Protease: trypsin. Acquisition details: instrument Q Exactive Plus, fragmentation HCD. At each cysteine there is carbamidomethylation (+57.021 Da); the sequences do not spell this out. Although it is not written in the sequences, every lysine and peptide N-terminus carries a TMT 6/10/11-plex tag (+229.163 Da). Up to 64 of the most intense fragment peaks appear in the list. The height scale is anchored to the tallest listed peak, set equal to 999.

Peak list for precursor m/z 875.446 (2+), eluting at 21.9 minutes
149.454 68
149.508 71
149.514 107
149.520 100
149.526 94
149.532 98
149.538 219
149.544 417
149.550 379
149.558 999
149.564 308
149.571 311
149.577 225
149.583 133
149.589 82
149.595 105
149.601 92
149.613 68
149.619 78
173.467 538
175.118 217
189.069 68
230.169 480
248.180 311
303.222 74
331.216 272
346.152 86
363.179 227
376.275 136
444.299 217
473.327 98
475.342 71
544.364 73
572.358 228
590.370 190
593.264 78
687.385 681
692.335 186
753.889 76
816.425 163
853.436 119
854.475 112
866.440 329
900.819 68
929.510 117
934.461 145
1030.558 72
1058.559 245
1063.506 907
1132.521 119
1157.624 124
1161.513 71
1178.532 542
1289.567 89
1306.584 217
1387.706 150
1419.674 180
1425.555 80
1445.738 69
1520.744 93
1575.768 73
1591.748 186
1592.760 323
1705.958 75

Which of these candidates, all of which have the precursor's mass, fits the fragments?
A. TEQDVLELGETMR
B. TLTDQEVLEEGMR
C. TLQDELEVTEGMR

Select C (TLQDELEVTEGMR).

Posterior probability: 99%
Ion assignments: 175.118 is y(1), 363.179 is y(3), 593.264 is y(5), 692.335 is y(6), 934.461 is y(8), 1063.506 is y(9), 1178.532 is y(10), 1306.584 is y(11), 1419.674 is y(12), 331.216 is b(1), 444.299 is b(2), 572.358 is b(3), 687.385 is b(4), 816.425 is b(5), 929.510 is b(6), 1058.559 is b(7), 1157.624 is b(8), 1387.706 is b(10), 1575.768 is b(12), 346.152 is y(3)-NH3, 1161.513 is y(10)-NH3, 1289.567 is y(11)-NH3, 303.222 is a(1), 544.364 is a(3), 1030.558 is a(7), 866.440 is p-H2O++, 189.069 is GM internal, 230.169 is cleaved tag